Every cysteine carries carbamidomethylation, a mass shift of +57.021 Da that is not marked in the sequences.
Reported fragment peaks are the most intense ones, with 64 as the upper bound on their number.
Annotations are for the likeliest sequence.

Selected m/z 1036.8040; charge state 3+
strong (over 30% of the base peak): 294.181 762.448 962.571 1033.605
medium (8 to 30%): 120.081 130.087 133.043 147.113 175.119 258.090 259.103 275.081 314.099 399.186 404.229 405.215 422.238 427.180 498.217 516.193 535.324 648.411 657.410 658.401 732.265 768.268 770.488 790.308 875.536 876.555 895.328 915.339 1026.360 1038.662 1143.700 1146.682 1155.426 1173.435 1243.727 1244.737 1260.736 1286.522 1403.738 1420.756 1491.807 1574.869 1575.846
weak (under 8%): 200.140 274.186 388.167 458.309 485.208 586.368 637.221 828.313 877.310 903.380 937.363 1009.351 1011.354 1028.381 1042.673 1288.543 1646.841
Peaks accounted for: y1+ +K 147.113 | y2+ +F 294.181 | y3+ +Q 422.238 | y4+ +L 535.324 | y5+ +L 648.411 | y6+ +N 762.448 | y7+ +L 875.536 | y8+ +S 962.571 | y9+ +A 1033.605 | y10+ +L 1146.682 | y11+ +N 1260.736 | y12+ +C 1420.756 | y13+ +A 1491.807 | b3+ +GSN 259.103 | b5+ +PC 516.193 | b7+ +SE 732.265 | b8+ +Y 895.328 | b9+ +M 1026.360 | b10+ +F 1173.435 | b11+ +L 1286.522 | y1-NH3+ 130.087 | y3-H2O+ 404.229 | y3-NH3+ 405.215 | y11-NH3+ 1243.727 | y12-NH3+ 1403.738 | y14-NH3+ 1575.846 | b8-H2O+ 877.310 | b9-NH3+ 1009.351 | b10-H2O+ 1155.426 | internal PC 258.090 | internal CN 275.081 | internal CNL 388.167 | internal PCSEYM 768.268 | imm F 120.081 | imm C(cam) 133.043 | y11-NH3+ iso1 1244.737
Sequences that fit:
1) GSNPCSEYMFLDDTACNLASLNLLQFK, secure, 99%
PTMs: only the fixed ones
Precursor error: -4.4 ppm
Bonds covered: 20 of 26
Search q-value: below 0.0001
Order not shown by the fragments: G1-N3, P4-C5, S6-E7, D12-T14

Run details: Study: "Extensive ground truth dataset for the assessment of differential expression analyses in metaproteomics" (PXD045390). A ground-truth metaproteomics dataset built to benchmark statistical methods for differential protein abundance. Six microbes were grown in biological quadruplicate under one or two conditions (temperature, light, medium, or closely related strains) and their peptides were mixed at defined ratios into three background matrices (mouse feces, sterile corn root, gnotobiotic mouse feces), giving 13 mixes of different complexity in quadruplicate; pure cultures were also measured. Enzyme used for proteolysis: trypsin. Tandem mass spectra were obtained on Orbitrap Exploris 480 by means of HCD fragmentation.